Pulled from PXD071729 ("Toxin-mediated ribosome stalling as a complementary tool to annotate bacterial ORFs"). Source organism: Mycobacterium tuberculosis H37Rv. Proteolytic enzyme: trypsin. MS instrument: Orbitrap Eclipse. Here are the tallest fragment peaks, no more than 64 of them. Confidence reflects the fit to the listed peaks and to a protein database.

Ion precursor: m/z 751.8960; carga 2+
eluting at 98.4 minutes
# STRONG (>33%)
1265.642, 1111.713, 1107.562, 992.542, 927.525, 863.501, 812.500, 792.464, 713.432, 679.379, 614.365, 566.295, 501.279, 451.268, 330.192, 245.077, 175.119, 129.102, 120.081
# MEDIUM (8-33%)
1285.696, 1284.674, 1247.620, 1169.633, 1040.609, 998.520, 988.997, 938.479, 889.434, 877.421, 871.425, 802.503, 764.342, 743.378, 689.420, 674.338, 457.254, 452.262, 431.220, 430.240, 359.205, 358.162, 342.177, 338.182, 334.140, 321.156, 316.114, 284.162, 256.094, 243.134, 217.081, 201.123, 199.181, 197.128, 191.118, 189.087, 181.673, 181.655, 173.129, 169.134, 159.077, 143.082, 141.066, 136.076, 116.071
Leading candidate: FADELDVVLAAPSR
Reliability: 99%
Alternative assignments: none
Mods: none
Theoretical neutral mass: 1501.7777 Da
Mass error: -0.1 ppm
Share of listed intensity explained: 33%
Protein: Phenolphthiocerol/phthiocerol polyketide synthase subunit E (ppsE, P9WQE1)
Residues: 797-810
Species: Mycobacterium tuberculosis
Observed mass: 1501.777 Da
Stretches of unproven order: F1-A2, P12-S13
Annotated peaks: 120.08: F immonium; 175.12: y1; 191.12: a2; 316.11: internal ADE; 334.14: b3; 342.18: y3-NH3; 358.16: internal DEL; 359.21: y3; 430.24: y4; 501.28: y5; 614.37: y6; 713.43: y7; 743.38: p-NH3++; 812.50: y8; 871.43: b8-H2O; 889.43: b8; 927.53: y9; 1040.61: y10; 1284.67: y12
Probable second peptide in the scan: STLEKDNTVGTDEALLDIYR [z=3] - 189.09: b2; 338.18: y2; 451.27: y3; 566.30: y4; 674.34: b6; 679.38: y5; 792.46: y6; 863.50: y7; 992.54: y8; 1107.56: y9; 1265.64: y11